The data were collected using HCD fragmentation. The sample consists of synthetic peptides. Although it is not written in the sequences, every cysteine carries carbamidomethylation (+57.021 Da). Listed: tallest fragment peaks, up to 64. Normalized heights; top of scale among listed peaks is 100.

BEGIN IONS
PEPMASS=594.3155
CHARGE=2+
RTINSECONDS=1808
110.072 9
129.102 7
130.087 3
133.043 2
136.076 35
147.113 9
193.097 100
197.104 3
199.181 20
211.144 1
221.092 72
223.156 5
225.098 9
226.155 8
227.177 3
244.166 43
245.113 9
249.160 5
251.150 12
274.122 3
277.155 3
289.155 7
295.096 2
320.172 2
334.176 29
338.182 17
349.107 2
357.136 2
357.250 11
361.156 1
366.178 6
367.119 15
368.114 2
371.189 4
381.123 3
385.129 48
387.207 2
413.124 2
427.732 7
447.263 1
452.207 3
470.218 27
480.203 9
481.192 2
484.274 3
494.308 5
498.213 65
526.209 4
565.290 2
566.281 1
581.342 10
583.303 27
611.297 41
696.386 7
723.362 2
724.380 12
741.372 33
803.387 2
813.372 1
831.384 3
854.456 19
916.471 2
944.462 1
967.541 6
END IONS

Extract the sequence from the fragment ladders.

With m/z 594.3155 and charge 2+, the precursor has a neutral mass of 1186.616 Da.

From a start of water plus a proton (19.018), the y ions read from the C-terminal end:
y1 147.113: +128.095 = K
y2 244.166: +97.053 = P
y3 357.250: +113.084 = L/I
y4 494.308: +137.058 = H
y5 581.342: +87.034 = S
y6 741.372: +160.030 = C(+57.02)
y7 854.456: +113.084 = L/I
y8 967.541: +113.085 = L/I
The whole peptide (MH+) lies 220.08 above the last y ion, matching maybe G + Y; order not shown

Here is the b series, read from the N-terminus and starting from a proton (1.007):
b2 221.092: +220.085 = maybe G + Y; order not shown
b3 334.176: +113.084 = L/I
b4 447.263: +113.087 = L/I
b? 831.384: +384.121 = a stretch that the mass alone does not identify
b? 944.462: +113.078 = L/I
Gap between the last b ion and the whole peptide (MH+, less water): 225.15 = maybe K + P; order not shown

Result: (220.085 Da)LLCSHLPK, incomplete where a mass is shown. Read L as L or I.

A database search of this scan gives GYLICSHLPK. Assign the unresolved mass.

GY weighs 220.085, for the gap of 220.085.
Calculated mass 1186.617 Da; observed 1186.616 Da.

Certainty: 99%
Ion assignments: 110.07 imm(H) | 129.10 y1-H2O | 130.09 y1-NH3 | 133.04 imm(C(cam)) | 136.08 imm(Y) | 147.11 y1 | 193.10 a2 | 197.10 int(SH-CO) | 199.18 int(LI-CO) | 211.14 int(LP) | 221.09 b2 | 223.16 int(HL-CO) | 225.10 int(SH) | 226.16 y2-H2O | 227.18 int(LI) | 244.17 y2 | 249.16 int(YL-CO) | 251.15 int(HL) | 274.12 int(IC) | 277.16 int(YL) | 320.17 int(SHL-H2O) | 334.18 b3 | 338.18 int(SHL) | 357.25 y3 | 361.16 int(ICS) | 367.12 int(CSH-H2O) | 371.19 y6 2+ | 385.13 int(CSH) | 387.21 int(LIC) | 427.73 y7 2+ | 447.26 b4 | 484.27 y8 2+ | 494.31 y4 | 498.21 int(ICSH) | 581.34 y5 | 723.36 y6-H2O | 741.37 y6 | 803.39 a7 | 813.37 b7-H2O | 831.38 b7 | 854.46 y7 | 916.47 a8 | 944.46 b8 | 967.54 y8